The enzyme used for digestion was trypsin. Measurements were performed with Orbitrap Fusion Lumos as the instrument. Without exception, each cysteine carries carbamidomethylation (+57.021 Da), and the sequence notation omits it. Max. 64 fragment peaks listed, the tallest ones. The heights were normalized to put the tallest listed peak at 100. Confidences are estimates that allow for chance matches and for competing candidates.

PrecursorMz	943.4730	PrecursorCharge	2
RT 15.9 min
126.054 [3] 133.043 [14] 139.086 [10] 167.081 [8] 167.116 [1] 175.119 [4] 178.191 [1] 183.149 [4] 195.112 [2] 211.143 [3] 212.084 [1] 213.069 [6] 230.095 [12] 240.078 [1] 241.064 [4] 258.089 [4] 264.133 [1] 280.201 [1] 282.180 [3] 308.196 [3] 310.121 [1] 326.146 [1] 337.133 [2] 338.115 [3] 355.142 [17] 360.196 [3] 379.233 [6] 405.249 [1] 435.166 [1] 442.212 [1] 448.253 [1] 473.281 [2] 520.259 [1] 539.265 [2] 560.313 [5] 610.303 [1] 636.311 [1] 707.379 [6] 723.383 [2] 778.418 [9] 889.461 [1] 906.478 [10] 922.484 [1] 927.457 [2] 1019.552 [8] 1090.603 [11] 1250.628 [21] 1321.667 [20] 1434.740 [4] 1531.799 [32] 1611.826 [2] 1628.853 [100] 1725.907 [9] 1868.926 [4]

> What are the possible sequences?
CPPPLACALQAFSLGQR
How sure: very high, 99%

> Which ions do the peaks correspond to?
133.043 = a1 | 167.116 = PP-CO internal | 175.119 = y1 | 183.149 = PL-CO internal | 195.112 = PP internal | 211.143 = PL internal | 230.095 = a2 | 240.078 = b2-H2O | 258.089 = b2 | 282.180 = PLA internal | 308.196 = PPL internal | 337.133 = b3-H2O | 355.142 = b3 | 360.196 = y3 | 379.233 = PPLA internal | 405.249 = PPPL internal | 442.212 = PLAC internal | 473.281 = y4 | 539.265 = PPLAC internal | 560.313 = y5 | 610.303 = PPLACA internal | 636.311 = b6 | 707.379 = y6 | 778.418 = y7 | 889.461 = y8-NH3 | 906.478 = y8 | 1019.552 = y9 | 1090.603 = y10 | 1250.628 = y11 | 1321.667 = y12 | 1434.740 = y13 | 1531.799 = y14 | 1611.826 = y15-NH3 | 1628.853 = y15 | 1725.907 = y16